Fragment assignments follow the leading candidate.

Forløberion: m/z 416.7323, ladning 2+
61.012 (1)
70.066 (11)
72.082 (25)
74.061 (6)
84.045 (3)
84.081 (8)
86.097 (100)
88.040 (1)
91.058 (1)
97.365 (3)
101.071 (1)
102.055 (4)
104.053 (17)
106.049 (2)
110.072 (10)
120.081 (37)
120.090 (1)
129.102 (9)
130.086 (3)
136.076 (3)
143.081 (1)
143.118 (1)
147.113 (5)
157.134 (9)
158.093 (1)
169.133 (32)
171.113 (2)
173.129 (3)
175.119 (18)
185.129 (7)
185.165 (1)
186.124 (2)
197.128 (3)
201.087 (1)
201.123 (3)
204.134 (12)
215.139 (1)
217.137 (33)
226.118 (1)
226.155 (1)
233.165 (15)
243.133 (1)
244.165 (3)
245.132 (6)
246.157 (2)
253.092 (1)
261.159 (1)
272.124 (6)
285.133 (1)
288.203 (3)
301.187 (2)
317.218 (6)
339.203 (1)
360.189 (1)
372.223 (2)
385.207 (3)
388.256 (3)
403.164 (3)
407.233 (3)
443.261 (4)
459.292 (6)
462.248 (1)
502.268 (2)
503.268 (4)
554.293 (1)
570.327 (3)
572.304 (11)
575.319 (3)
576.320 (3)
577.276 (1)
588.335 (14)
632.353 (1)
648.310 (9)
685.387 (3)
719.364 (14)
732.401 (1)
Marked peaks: Imm-E-H2O = 84.045; Imm-K-NH3 = 84.081; Imm-L/I = 86.097; Imm-E = 102.055; Imm-M = 104.053; y1-H2O+ = 129.102; y1-NH3+ = 130.086; AA internal = 143.081; IG-CO internal = 143.118; y1+ = 147.113; AI-CO internal = 157.134; IG internal = 171.113; AI internal = 185.129; y2-H2O+ = 186.124; EA internal = 201.087; y2+ = 204.134; a2+ = 217.137; b2+ = 245.132; EAA internal = 272.124; y3+ = 317.218; y7++ = 360.189; EAAI internal = 385.207; y4+ = 388.256; MEAA internal = 403.164; y5+ = 459.292; y6-H2O+ = 570.327; y6+ = 588.335
Peptide call: LMEAAIGK 0.99
Mods: none
Formula: C36H65N9O11S
Monoisotopic mass: 831.4524 Da
Precursor mass error: -2.9 ppm
Bond coverage: 7 of 7
Protein's organism: Paracoccus denitrificans
Measured neutral mass: 831.450 Da
Order not shown by the fragments: none

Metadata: Organism: Paracoccus denitrificans SD1. Sample details: material: cells. The peptides result from digestion with trypsin. Precursors were fragmented using HCD; instrument: Orbitrap Exploris 480.